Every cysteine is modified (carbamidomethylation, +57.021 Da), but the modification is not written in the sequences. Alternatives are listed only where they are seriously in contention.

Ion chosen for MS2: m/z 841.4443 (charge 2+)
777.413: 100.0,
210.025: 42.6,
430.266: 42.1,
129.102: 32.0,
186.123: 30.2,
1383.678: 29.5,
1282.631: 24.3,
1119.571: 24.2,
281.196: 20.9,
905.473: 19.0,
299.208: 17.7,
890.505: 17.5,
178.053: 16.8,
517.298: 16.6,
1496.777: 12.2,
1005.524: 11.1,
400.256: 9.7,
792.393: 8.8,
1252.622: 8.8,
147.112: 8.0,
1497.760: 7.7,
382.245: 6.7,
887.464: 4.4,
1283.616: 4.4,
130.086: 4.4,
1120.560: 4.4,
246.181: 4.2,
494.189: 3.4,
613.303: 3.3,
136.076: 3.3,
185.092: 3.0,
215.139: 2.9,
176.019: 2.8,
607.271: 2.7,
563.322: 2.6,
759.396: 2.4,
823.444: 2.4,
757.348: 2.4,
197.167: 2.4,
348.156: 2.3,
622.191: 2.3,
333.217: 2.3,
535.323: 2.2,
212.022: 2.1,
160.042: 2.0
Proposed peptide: GKLTYNDIPYSPSVK
Est. probability: 99%
Mods: none
Bonds covered: 12 of 14
Stretches of unproven order: G1-K2, P9-Y10
Assignments:
y1-H2O: 129.10
y1-NH3: 130.09
imm(Y): 136.08
y1: 147.11
internal SP: 185.09
b2: 186.12
internal LT: 215.14
y2: 246.18
b3-H2O: 281.20
b3: 299.21
y3: 333.22
internal PYS: 348.16
b4-H2O: 382.25
b4: 400.26
y4: 430.27
internal TYND: 494.19
y5: 517.30
a5: 535.32
b5: 563.32
y7-H2O: 759.40
y7: 777.41
b7: 792.39
b8-H2O: 887.46
y8: 890.51
b8: 905.47
y9: 1005.52
y10: 1119.57
b11: 1252.62
y11: 1282.63
y12: 1383.68
y13: 1496.78

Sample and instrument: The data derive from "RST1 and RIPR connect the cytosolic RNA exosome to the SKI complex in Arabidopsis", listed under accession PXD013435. Species sampled: Arabidopsis thaliana. Flower buds lysed in Tris/NaCl/Triton buffer; anti-GFP (or anti-HA control) magnetic microbead IP on MACS columns; on-bead elution, trypsin digestion; nanoLC-MS/MS on EASY-nLC 1000 with Q Exactive Plus. The sample: strain: Col-0; material: flower buds. enzyme=trypsin.